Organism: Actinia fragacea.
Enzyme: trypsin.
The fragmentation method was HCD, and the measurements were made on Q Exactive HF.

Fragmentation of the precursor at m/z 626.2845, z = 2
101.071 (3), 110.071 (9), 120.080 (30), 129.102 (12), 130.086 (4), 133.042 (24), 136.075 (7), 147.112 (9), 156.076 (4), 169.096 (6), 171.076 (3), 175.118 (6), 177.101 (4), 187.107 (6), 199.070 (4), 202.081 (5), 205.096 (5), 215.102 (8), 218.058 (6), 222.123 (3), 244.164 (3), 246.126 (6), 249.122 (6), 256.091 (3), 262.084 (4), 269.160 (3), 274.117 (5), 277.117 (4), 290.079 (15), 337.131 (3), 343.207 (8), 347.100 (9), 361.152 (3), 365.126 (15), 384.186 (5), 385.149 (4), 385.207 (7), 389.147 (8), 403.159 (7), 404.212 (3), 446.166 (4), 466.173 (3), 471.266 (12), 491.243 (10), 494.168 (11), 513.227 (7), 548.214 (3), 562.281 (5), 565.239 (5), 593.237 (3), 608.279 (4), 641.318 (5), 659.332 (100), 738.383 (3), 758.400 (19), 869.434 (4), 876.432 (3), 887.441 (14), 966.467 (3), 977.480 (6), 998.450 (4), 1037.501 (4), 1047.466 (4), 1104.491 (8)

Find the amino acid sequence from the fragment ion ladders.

Charge 2+ and m/z 626.2845 put the neutral mass of the precursor at 1250.554 Da.

From a start of water plus a proton (19.018), the y ions read from the C-terminal end:
y1 147.112: +128.094 = K
y3 404.212: +257.100 = a gap (could be A + W, or C(+57.02) + P, or E + Q, in either order)
y4 491.243: +87.031 = S
y5 562.281: +71.038 = A
y6 659.332: +97.051 = P
y7 758.400: +99.068 = V
y8 887.441: +129.041 = E
y9 1047.466: +160.025 = C(+57.02)
y10 1104.491: +57.025 = G
From the final y ion to the full peptide (MH+): 147.07 = F

b series, N-terminal residue first, counted from a proton (1.007):
b2 205.096: +204.089 = a gap (could be F + G, in either order)
b3 365.126: +160.030 = C(+57.02)
b4 494.168: +129.042 = E
b5 593.237: +99.069 = V

The steps fix FGC[Carbamidomethyl]EVPAS<257.100>K, where a mass stands for residues that they leave open.

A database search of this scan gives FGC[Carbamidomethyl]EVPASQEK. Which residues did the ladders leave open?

- QE: calculated 257.101, observed 257.100
Total: 1250.560 Da calculated, 1250.554 Da from the precursor.

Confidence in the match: high
Ion assignments:
y(6): 659.33
imm. F: 120.08
imm. C(cam): 133.04
y(7): 758.40
b(3): 365.13
internal-C[Carbamidomethyl]E: 290.08
y(8): 887.44
y(1)-H2O: 129.10
b(4): 494.17
y(4): 491.24
internal-GC[Carbamidomethyl]E: 347.10
y(1): 147.11
internal-C[Carbamidomethyl]EV: 389.15
y(10): 1104.49
internal-PASQE: 513.23
internal-PA: 169.10
internal-GC[Carbamidomethyl]: 218.06
b(2): 205.10
y(5): 562.28
a(5): 565.24
y(6)-H2O: 641.32
internal-PASQ: 384.19
internal-GC[Carbamidomethyl]EV: 446.17
y(1)-NH3: 130.09
a(2): 177.10
internal-C[Carbamidomethyl]E-CO: 262.08
y(9): 1047.47
y(8)-H2O: 869.43
imm. Q: 101.07
a(3): 337.13
a(4): 466.17
b(5): 593.24
y(3): 404.21